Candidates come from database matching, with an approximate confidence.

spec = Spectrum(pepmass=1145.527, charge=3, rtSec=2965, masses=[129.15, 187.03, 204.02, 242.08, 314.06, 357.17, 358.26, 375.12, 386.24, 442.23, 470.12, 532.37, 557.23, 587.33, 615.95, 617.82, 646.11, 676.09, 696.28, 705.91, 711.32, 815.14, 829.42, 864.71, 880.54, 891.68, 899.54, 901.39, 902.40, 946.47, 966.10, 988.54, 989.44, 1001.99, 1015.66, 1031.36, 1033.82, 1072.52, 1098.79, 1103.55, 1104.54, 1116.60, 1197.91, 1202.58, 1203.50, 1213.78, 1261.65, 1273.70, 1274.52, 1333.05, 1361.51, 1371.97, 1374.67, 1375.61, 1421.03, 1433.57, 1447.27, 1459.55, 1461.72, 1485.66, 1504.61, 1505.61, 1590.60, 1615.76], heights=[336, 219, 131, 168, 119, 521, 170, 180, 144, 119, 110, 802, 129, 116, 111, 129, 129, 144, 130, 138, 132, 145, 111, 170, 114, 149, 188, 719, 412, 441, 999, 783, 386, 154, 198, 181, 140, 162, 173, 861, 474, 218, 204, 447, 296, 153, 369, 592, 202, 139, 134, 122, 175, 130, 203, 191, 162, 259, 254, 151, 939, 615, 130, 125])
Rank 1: SDGENSRTVSVEGDAPGSDLSTAVDSPGSQPPYR (90%)
PTMs: none | Monoisotopic mass: 3433.5506 Da | Explained intensity: 62% | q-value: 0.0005
Ions assigned: y4 532.37, y8 901.39, y9 988.54, y10 1103.55, y11 1202.58, y12 1273.70, y13 1374.67, y14 1461.72, y19²⁺ 966.10, b9 946.47, b12 1261.65, b14 1433.57, b15 1504.61, b21²⁺ 1031.36, b3-H2O 242.08, b8-H2O 829.42, b22-H2O²⁺ or y32-H2O³⁺ 1072.52, y8 isotope 902.40, y9 isotope 989.44, y10 isotope 1104.54, y11 isotope 1203.50, y12 isotope 1274.52, y13 isotope 1375.61, b15 isotope 1505.61

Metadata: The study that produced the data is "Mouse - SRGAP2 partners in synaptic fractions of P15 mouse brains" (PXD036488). organism=Mus musculus. Synaptic membranes were prepared by subcellular fractionation and solubilised in CHAPS, then co-immunoprecipitated with antibody cross-linked to protein G magnetic beads. Proteins were digested on the beads with trypsin/LysC and desalted on C18 StageTips. LC-MS/MS was run on an Orbitrap Fusion. The sample: strain: Swiss; material: brain synaptic membrane fraction; time: postnatal day 15; extract: co-immunoprecipitation, on-bead tryptic digest. Cleaved with trypsin. The peptide ions were fragmented by HCD; the mass spectrometer was Orbitrap Fusion. Fragments were measured at unit resolution, so match them within 0.5 m/z.